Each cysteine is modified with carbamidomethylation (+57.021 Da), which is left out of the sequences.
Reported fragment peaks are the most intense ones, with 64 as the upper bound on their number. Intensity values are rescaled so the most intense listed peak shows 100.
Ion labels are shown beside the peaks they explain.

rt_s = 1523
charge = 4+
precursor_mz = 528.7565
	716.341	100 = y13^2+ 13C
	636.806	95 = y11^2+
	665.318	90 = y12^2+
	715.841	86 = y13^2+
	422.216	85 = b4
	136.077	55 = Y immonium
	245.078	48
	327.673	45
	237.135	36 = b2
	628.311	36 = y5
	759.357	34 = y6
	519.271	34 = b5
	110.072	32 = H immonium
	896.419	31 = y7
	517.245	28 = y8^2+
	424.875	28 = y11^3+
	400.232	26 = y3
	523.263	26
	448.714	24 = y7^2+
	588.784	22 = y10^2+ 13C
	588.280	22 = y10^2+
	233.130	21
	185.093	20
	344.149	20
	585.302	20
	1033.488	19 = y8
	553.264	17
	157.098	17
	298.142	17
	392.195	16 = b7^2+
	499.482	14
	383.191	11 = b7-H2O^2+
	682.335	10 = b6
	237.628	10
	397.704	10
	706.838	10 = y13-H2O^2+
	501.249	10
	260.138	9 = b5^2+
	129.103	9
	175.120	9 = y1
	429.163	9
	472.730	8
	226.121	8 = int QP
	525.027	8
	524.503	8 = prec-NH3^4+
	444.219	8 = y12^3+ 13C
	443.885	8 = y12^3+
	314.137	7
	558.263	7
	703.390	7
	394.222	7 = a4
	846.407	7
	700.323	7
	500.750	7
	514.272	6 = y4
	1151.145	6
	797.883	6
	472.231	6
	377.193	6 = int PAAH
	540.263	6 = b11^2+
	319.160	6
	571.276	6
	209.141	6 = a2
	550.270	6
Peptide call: VHGQPYTGPAAHHMNNPQR
Est. probability: 99%
Mods: none
Elemental formula: C90H134N32O26S
Calculated mass: 2110.9868 Da
Cleavages seen: 14 of 18
Protein: Ubiquitin carboxyl-terminal hydrolase 9X (USP9X, Q93008)
Protein positions: 2513-2531
Protein's organism: Homo sapiens
Residues whose order the peaks leave open: V1-H2, G3-Q4, P17-Q18

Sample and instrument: The sample analysed here came from Homo sapiens. Method used for fragmentation: HCD.